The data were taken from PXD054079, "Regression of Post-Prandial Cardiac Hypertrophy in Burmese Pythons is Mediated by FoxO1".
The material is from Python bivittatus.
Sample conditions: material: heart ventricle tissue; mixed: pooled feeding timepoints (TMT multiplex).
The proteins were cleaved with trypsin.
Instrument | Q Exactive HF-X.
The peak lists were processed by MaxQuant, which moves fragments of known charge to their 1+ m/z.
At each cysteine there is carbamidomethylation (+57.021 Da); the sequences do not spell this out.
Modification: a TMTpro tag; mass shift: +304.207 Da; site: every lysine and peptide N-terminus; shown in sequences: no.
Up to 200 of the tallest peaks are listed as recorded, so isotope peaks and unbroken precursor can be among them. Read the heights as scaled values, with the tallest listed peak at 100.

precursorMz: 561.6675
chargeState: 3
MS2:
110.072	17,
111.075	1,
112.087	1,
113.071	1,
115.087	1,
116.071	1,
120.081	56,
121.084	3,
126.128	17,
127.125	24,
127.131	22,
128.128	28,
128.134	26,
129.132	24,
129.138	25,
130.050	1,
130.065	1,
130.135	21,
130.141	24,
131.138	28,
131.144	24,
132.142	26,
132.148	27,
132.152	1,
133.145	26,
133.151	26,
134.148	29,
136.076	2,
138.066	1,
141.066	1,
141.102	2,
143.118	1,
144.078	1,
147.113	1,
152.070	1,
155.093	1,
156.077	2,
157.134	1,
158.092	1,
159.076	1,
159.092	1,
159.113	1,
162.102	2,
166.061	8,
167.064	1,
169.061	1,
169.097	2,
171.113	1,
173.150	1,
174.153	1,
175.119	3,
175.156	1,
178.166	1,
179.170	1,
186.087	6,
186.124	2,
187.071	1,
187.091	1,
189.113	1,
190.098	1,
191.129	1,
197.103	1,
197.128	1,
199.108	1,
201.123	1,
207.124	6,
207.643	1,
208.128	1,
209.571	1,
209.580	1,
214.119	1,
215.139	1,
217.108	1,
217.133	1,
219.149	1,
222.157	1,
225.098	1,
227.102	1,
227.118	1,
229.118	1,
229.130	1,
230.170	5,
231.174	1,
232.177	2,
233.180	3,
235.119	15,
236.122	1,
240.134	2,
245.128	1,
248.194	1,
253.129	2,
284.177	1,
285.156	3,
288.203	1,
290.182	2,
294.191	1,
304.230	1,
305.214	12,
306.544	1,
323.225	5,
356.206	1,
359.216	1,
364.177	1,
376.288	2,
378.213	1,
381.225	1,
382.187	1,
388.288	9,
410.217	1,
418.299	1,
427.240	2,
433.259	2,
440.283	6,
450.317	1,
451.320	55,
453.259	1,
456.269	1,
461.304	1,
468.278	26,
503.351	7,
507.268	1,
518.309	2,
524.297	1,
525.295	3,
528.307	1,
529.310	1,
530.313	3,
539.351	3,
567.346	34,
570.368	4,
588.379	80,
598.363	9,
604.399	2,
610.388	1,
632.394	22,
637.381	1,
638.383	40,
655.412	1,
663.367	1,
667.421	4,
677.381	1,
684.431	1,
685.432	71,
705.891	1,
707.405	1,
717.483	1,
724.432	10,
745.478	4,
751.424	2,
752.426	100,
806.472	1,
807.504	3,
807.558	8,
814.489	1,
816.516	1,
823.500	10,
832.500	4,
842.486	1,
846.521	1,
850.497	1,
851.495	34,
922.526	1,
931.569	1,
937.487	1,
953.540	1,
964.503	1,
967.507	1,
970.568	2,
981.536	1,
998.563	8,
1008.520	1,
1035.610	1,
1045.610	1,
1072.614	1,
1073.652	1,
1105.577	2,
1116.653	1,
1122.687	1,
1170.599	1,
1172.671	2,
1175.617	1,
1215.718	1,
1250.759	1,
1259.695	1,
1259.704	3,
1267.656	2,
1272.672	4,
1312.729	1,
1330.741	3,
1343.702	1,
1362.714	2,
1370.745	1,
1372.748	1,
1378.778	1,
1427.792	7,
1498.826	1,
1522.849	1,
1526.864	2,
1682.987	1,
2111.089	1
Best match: YVANVFPHK
Confidence in the match: 99%
Modified residues: only the fixed ones | Backbone bonds with an ion: 8 of 8 | Observed mass: 1681.981 Da | Order taken from the database: none
Peak identities: b4 = 752.43, y2 = 588.38, y3 = 685.43, imm F = 120.08, y1 = 451.32, b3 = 638.38, b5 = 851.50, b2 = 567.35, reporter ion = 134.15, reporter ion = 131.14, reporter ion = 128.13, reporter ion = 132.15, b1 = 468.28, reporter ion = 132.14, reporter ion = 133.15, reporter ion = 128.13, reporter ion = 133.15, reporter ion = 129.14, reporter ion = 130.14, reporter ion = 131.14, reporter ion = 129.13, reporter ion = 127.13, reporter ion = 127.13, reporter ion = 130.14, reporter ion = 126.13, imm H = 110.07, PH internal = 235.12, intact tag = 305.21, a5 = 823.50, a4 = 724.43, b6 = 998.56, AN internal = 186.09, PH-CO internal = 207.12, a1 = 440.28, y2-H2O = 570.37, y4 = 832.50, y3-H2O = 667.42, a2 = 539.35, imm F isotope = 121.08, VAN internal = 285.16, imm Y = 136.08, a6 = 970.57, NV-CO internal = 186.12, a3 = 610.39, precursor = 1682.99, PH internal isotope = 236.12, FP-CO internal = 217.13, FPH internal = 382.19, AN-CO internal = 158.09, VA internal = 171.11, NV internal = 214.12, y6 = 1045.61, FP internal = 245.13, y7 = 1116.65, y4-H2O = 814.49, PH-CO internal isotope = 208.13, y5 = 931.57, AN internal isotope = 187.09, imm H isotope = 111.08, b6-NH3 = 981.54, y8 = 1215.72, reporter ion = 132.15, VA-CO internal = 143.12